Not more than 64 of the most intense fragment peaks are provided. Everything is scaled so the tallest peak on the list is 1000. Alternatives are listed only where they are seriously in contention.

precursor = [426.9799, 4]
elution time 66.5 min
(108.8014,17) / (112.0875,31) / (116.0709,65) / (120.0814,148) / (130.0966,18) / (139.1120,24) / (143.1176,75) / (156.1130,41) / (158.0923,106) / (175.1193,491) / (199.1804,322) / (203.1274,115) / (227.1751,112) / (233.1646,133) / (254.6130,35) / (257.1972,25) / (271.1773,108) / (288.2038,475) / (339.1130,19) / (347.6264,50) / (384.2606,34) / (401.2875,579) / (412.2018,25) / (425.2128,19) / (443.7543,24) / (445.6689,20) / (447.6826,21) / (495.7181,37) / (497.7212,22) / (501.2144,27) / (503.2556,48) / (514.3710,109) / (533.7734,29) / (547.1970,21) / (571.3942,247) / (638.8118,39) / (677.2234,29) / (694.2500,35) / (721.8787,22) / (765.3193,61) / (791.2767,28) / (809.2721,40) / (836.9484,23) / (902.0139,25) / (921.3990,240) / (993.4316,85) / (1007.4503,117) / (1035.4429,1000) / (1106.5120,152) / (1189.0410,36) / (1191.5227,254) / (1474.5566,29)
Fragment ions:
m/z 175.1193: y1
m/z 288.2038: y2
m/z 401.2875: y3
m/z 514.3710: y4
m/z 571.3942: y5
m/z 227.1751: b2
m/z 921.3990: b9
m/z 1035.4429: b10
m/z 1191.5227: b12
m/z 158.0923: y1-NH3
m/z 271.1773: y2-NH3
m/z 384.2606: y3-NH3
m/z 199.1804: a2
m/z 1007.4503: a10
m/z 112.0875: Imm-R-NH3
Rank 1: LLDQGIAGDNVGLLLR and a calcium ion in place of two protons (+37.947 Da), position not fixed by the fragments
ID confidence: probable

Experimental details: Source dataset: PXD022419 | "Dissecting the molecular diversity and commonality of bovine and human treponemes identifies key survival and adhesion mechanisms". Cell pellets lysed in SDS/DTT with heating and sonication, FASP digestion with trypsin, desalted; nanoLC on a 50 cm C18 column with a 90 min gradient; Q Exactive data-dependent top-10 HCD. Sample details: material: cell pellet. Proteolysis was carried out with trypsin. Measured on Q Exactive.